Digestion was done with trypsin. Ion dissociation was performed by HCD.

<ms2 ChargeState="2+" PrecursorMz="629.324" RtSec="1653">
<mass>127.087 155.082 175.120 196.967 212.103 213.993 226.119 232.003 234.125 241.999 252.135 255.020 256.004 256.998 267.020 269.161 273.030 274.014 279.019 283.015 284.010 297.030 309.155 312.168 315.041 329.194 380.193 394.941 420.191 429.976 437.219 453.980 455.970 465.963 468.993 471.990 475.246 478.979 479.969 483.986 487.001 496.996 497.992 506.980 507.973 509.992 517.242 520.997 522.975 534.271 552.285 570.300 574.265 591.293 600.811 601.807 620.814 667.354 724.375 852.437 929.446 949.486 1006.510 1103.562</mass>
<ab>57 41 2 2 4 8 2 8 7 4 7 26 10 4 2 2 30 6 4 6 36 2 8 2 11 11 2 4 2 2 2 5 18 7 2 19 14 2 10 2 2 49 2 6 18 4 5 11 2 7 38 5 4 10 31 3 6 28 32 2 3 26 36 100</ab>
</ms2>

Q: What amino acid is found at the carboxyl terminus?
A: R, that is, arginine.

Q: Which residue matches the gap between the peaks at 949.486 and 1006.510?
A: The distance between the peaks is 57.024, which fits the residue mass of glycine (G), 57.021.

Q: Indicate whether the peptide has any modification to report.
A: No, none.

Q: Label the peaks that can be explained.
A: 175.120 [y1+ +R] | 329.194 [y3+ +PG] | 570.300 [y6+ +PGS] | 667.354 [y7+ +P] | 724.375 [y8+ +G] | 852.437 [y9+ +Q] | 949.486 [y10+ +P] | 475.246 [y10++] | 1006.510 [y11+ +G] | 1103.562 [y12+ +P] | 552.285 [y12++] | 600.811 [y13++ +P] | 155.082 [b2+ +GP] | 252.135 [b3+ +P] | 309.155 [b4+ +G] | 534.271 [b6+ +PQ] | 591.293 [b7+ +G] | 929.446 [b11+] | 312.168 [y3-NH3+] | 234.125 [b3-H2O+] | 517.242 [b6-NH3+] | 574.265 [b7-NH3+] | 127.087 [a2+] | 620.814 [precursor-NH3++] | 226.119 [internal PQ] | 380.193 [internal PGPQ] | 437.219 [internal PGPQG]

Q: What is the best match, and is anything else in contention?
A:
1. GPPGPQGPPGSPGR | 99%

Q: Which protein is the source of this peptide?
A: EMI domain-containing protein 1 (EMID1, Q96A84), residues 221 to 234.

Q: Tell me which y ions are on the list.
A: y1, y3, y6, y7, y8, y9, y10, y11, y12 and y13.